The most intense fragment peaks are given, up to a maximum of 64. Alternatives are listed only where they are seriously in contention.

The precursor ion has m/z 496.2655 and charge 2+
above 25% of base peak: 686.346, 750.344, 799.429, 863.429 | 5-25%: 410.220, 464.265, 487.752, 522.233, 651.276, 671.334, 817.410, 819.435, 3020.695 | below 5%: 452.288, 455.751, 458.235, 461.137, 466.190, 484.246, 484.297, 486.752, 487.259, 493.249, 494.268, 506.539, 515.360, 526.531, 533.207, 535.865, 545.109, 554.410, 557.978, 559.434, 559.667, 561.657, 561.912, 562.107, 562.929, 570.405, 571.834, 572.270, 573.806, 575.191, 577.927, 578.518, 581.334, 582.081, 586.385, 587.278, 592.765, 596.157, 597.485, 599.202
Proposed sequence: KLVEM(ox)AER
Assignment confidence: 99%
Mods: oxidation on M5 | Theoretical neutral mass: 990.5168 Da | Error: -0.4 ppm | Intensity explained: 76% | Cleavages seen: 5 of 7 | Neutral mass: 990.516 Da | Order not shown by the fragments: M5-E7
Annotated peaks: {"452.288": "b4-18", "458.235": "y4-64", "464.265": "precursor-64^2", "487.259": "precursor-18^2", "487.752": "precursor-17^2", "522.233": "y4", "587.278": "y5-64", "651.276": "y5", "686.346": "y6-64", "750.344": "y6", "799.429": "y7-64", "817.410": "b7", "863.429": "y7"}

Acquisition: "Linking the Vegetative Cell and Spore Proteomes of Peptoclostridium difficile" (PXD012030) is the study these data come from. In terms of species, the sample is from Clostridioides difficile 630. Conditions of this sample: strain: 630; method: 15N metabolic labelling; ZIC-HILIC fractionation; nanoLC FT-ICR MS/MS. Cleavage enzyme: trypsin.